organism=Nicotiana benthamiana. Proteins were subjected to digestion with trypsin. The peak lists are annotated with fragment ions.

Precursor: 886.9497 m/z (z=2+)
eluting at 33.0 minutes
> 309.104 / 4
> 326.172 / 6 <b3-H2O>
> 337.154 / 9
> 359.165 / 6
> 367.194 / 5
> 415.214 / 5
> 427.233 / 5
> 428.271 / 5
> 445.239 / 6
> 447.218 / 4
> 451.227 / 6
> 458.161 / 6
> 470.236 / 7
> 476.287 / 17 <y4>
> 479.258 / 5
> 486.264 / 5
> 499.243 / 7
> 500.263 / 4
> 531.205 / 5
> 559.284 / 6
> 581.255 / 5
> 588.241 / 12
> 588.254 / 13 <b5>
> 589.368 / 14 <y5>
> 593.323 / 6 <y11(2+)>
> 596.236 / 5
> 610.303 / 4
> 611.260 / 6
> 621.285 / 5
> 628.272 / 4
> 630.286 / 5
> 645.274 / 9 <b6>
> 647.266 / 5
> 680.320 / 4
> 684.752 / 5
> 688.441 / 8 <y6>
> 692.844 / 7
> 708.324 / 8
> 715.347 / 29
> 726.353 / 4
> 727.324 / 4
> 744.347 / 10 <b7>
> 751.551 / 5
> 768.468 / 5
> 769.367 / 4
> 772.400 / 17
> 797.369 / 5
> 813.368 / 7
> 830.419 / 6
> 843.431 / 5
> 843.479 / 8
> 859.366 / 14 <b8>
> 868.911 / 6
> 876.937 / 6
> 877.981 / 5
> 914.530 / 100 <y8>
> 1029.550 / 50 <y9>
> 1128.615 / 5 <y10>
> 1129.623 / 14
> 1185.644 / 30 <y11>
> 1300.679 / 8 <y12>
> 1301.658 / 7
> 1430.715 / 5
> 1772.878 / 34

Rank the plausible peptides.
ETIEDGVDPEVITSIR
Match probability: 99%